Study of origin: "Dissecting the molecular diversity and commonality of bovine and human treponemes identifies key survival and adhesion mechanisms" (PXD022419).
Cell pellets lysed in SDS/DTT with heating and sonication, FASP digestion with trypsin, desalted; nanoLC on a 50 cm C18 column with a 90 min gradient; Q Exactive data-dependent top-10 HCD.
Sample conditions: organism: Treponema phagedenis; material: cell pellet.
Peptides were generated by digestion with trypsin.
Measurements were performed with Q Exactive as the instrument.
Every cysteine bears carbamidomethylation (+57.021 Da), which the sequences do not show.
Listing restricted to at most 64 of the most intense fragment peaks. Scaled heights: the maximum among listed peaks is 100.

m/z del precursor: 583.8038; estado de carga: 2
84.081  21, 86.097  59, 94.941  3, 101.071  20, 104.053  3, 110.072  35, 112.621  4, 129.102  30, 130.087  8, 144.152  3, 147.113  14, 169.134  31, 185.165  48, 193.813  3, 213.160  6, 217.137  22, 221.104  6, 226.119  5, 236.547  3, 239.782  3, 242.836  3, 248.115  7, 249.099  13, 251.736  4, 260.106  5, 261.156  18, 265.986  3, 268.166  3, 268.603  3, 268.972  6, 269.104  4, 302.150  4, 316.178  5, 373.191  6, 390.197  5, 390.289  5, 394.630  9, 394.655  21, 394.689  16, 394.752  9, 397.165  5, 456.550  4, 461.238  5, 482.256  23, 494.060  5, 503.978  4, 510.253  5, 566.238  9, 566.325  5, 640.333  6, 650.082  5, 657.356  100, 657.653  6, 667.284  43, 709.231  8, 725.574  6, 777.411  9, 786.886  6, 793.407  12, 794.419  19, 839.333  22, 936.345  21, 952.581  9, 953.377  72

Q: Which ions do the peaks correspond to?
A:
| m/z | ion |
|---|---|
| 147.113 | y1+ +K |
| 261.156 | y2+ +N |
| 390.197 | y3+ +E |
| 461.238 | y4+ +A |
| 657.356 | y6+ +PV |
| 794.419 | y7+ +H |
| 373.191 | b3+ +IMQ |
| 510.253 | b4+ +H |
| 777.411 | b7+ +PVA |
| 129.102 | y1-H2O+ |
| 130.087 | y1-NH3+ |
| 640.333 | y6-NH3+ |
| 217.137 | a2+ |
| 482.256 | a4+ |
| 268.166 | internal-PVA |
| 397.165 | internal-MQH |
| 84.081 | immonium K-NH3 |
| 86.097 | immonium L/I |
| 101.071 | immonium Q |
| 104.053 | immonium M |
| 110.072 | immonium H |

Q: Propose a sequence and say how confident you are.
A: IMQHPVAENK - 0.99

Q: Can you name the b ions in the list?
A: b3, b4 and b7.

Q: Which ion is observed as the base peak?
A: m/z 657.356 corresponds to y6+, i.e. the last 6 residues (PVAENK), charge 1+.

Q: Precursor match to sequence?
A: That is an error of +1.4 ppm, since the calculated m/z is 583.8030.

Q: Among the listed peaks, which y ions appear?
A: y1, y2, y3, y4, y6 and y7.